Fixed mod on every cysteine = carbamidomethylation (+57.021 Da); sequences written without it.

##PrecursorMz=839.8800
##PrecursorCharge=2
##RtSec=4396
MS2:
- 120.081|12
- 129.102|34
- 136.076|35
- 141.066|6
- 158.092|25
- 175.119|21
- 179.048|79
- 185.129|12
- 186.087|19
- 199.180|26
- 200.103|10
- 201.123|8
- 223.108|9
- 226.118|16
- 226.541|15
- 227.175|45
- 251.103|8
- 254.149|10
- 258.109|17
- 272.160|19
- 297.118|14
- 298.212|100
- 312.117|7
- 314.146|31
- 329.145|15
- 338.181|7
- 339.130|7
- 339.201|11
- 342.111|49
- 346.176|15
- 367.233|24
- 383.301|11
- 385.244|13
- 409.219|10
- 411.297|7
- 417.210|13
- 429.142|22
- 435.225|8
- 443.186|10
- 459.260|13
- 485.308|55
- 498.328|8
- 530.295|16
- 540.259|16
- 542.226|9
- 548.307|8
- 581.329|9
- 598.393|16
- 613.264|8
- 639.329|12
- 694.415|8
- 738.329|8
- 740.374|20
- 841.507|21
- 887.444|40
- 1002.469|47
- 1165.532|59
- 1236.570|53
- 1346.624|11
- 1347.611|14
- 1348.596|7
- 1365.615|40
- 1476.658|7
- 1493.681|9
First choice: NAQEAYDFTVMAYR 99%
Modified residues: none
Molecular formula: C74H107N19O24S
Monoisotopic mass: 1677.7457 Da
Error: -0.2 ppm
Bonds covered: 12 of 13
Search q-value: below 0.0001
From protein: Pyruvate synthase subunit PorA (Ferpe_1201, H9UCP6)
Observed mass: 1677.745 Da
Specificity: one end was not made by the enzyme
Order taken from the database: N1-A2
Assignments:
1165.532	y9
1236.570	y10
1002.469	y8
1365.615	y11
887.444	y7
136.076	Imm-Y
314.146	b3
158.092	a2
175.119	y1
740.374	y6
186.087	b2
540.259	y4
329.145	AQE internal
297.118	b3-17
1347.611	y11-18
639.329	y5
120.081	Imm-F
443.186	b4
409.219	y3
1493.681	y12
738.329	y12-18^2
435.225	y7-18^2
338.181	y2
1348.596	y11-17

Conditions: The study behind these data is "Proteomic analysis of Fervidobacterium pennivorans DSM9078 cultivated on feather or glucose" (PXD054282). Biological source: Fervidobacterium pennivorans DSM 9078. Conditions of this sample: strain: DSM 9078; genome: CP003260. Enzymatic digestion was performed using trypsin. Spectra from Orbitrap Exploris 480.